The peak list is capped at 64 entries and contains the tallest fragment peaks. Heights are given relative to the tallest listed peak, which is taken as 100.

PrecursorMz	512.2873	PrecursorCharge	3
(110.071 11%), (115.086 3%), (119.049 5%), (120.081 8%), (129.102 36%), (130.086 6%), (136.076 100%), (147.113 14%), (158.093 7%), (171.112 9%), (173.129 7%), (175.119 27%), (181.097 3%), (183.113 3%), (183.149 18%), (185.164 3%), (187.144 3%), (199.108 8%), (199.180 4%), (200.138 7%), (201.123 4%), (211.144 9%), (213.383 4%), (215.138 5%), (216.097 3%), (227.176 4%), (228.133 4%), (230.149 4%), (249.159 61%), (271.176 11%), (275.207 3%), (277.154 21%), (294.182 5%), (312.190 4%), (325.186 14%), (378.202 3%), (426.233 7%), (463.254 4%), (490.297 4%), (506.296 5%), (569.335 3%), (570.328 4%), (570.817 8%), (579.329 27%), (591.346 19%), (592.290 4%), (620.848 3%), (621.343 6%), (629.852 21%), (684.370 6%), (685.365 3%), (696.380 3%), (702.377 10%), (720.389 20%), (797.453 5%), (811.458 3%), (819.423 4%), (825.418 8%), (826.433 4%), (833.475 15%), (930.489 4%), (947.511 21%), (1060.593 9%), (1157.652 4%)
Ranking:
1. YLTPLNIETNTKK, probability 0.99
Chemical formula: C69H115N17O22; Calculated monoisotopic mass: 1533.8403 Da; Precursor error: -0.1 ppm; Share of listed intensity explained: 79%; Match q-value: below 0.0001; Observed mass: 1533.840 Da; Order not shown by the fragments: Y1-L2, N10-T11
Peak annotations:
- y1-H2O, 129.102
- y1-NH3, 130.086
- Imm-Y, 136.076
- y1, 147.113
- TP-CO internal, 171.112
- TP-H2O internal, 181.097
- PL-CO internal, 183.149
- LT-CO internal, 187.144
- TP internal, 199.108
- LN-CO internal, 200.138
- PL internal, 211.144
- LT internal, 215.138
- TN internal, 216.097
- LN internal, 228.133
- TK internal, 230.149
- a2, 249.159
- y2, 275.207
- b2, 277.154
- LTP-H2O internal, 294.182
- LTP internal, 312.190
- PLN internal, 325.186
- b3, 378.202
- TPLN internal, 426.233
- y4, 490.297
- b5-H2O, 570.328
- y10-NH3++, 570.817
- y10++, 579.329
- y5, 591.346
- y11-H2O++, 620.848
- y11-NH3++, 621.343
- y11++, 629.852
- b6-H2O, 684.370
- b6, 702.377
- y6, 720.389
- b7-H2O, 797.453
- y7, 833.475
- y8-NH3, 930.489
- y8, 947.511
- y9, 1060.593
- y10, 1157.652

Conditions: This sample is of Maribacter sp. MAR_2009_72 origin. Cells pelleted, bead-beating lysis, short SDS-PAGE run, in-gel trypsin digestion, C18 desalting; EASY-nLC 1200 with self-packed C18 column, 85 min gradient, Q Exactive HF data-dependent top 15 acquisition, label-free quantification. Sample conditions: strain: MAR_2009_72 (DSM 29384); material: cells; medium: HaHa_100V with 0.3 g/L casamino acids; treatment: galactose; dose: 2 g/L; time: harvest at OD600 0.25. For digestion, trypsin was used. MS2 spectra: HCD, acquired on Q Exactive HF.